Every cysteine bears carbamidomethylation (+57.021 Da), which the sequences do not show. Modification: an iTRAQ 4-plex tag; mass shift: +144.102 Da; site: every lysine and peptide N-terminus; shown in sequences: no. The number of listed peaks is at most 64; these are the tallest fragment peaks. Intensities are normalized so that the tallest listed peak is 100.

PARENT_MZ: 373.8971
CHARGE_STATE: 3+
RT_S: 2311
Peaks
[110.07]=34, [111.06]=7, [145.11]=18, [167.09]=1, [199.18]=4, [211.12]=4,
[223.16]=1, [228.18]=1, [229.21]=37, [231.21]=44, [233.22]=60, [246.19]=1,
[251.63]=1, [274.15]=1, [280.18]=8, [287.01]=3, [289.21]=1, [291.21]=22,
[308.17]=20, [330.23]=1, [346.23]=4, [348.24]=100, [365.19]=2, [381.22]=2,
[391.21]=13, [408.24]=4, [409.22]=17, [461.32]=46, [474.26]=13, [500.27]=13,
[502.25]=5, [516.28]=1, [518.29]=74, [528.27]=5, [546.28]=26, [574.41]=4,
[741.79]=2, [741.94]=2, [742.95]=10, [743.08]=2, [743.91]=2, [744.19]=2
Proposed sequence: YTHLIGK
Confidence: 99%
Chemical formula: C47[13C]6H86N12[15N]2O12 | Monoisotopic mass: 1118.6692 Da | Mass error: +0.3 ppm | Bond coverage: 6 of 6 | Protein: Valine--tRNA ligase (valS, Q5F5W0) | Residues: 236-242 | Taxon: Neisseria gonorrhoeae | Measured neutral mass: 1118.669 Da
Peaks accounted for: 348.24 [y2] | 518.29 [a3] | 461.32 [y3] | 110.07 [imm H] | 546.28 [b3] | 291.21 [y1] | 308.17 [b1] | 145.11 [whole tag] | 409.22 [b2] | 391.21 [b2-H2O] | 280.18 [a1] | 528.27 [b3-H2O] | 574.41 [y4] | 381.22 [a2] | 330.23 [y2-H2O]

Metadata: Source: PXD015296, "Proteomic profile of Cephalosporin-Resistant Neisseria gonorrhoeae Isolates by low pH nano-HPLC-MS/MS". The biological material was derived from Neisseria gonorrhoeae. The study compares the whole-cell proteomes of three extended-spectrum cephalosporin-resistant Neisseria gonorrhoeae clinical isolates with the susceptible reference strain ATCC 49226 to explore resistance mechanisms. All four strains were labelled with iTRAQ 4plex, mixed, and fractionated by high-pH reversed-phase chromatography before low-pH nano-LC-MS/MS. Recorded for this sample: material: cells; medium: GC agar; time: 20 h growth; extract: whole-cell lysate, tryptic peptides; itraq channels: reference strain ATCC 49226 (114) and three cephalosporin-resistant clinical isolates (115, 116, 117). The enzyme used for digestion was trypsin. MS instrument: Q Exactive.